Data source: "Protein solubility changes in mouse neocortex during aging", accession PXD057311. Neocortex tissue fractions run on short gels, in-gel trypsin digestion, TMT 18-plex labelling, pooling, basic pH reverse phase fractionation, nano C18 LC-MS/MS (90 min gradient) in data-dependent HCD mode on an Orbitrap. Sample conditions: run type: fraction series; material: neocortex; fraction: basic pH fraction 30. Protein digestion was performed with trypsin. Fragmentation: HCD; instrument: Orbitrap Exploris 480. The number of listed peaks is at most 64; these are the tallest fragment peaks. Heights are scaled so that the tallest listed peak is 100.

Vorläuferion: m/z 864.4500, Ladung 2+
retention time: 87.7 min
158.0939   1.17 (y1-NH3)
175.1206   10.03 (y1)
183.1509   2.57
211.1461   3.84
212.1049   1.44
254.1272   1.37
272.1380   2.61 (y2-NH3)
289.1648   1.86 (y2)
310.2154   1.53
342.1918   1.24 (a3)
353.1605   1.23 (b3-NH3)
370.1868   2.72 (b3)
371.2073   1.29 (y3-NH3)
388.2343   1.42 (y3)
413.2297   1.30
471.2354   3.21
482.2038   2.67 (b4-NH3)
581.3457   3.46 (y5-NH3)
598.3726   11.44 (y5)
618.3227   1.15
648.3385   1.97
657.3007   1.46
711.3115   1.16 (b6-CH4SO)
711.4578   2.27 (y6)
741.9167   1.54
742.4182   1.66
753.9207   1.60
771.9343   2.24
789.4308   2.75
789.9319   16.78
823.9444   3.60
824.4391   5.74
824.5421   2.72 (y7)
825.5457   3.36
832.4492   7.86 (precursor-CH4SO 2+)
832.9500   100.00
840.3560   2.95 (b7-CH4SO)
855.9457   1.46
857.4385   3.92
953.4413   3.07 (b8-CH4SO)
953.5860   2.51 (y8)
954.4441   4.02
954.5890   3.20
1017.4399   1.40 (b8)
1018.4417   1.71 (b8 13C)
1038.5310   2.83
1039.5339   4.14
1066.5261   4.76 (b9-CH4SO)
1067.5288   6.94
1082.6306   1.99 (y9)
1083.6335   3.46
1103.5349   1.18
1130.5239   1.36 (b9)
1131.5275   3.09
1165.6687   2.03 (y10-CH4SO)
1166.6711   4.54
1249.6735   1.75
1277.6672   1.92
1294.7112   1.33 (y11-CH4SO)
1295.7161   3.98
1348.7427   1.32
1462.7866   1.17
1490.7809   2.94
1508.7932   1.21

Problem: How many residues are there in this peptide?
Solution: Its length is 14 residues.

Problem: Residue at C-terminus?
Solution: Arginine (R).

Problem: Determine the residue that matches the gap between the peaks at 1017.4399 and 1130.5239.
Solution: The interval measures 113.0840 and matches leucine or isoleucine (L/I), residue mass 113.0841.

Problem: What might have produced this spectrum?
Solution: [Acetyl]-GNREM[Oxidation]EELIPLVNR (99%)

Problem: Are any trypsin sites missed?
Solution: Total missed: 1 (after R3).

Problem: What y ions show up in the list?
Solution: y1, y2, y3, y5, y6, y7, y8 and y9.

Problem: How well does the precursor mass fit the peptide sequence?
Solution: The theoretical m/z is 864.4409, which gives an error of +10.5 ppm.

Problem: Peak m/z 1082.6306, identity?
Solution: mz=1082.6306; ion=y9; description=the last 9 residues (EELIPLVNR), charge 1+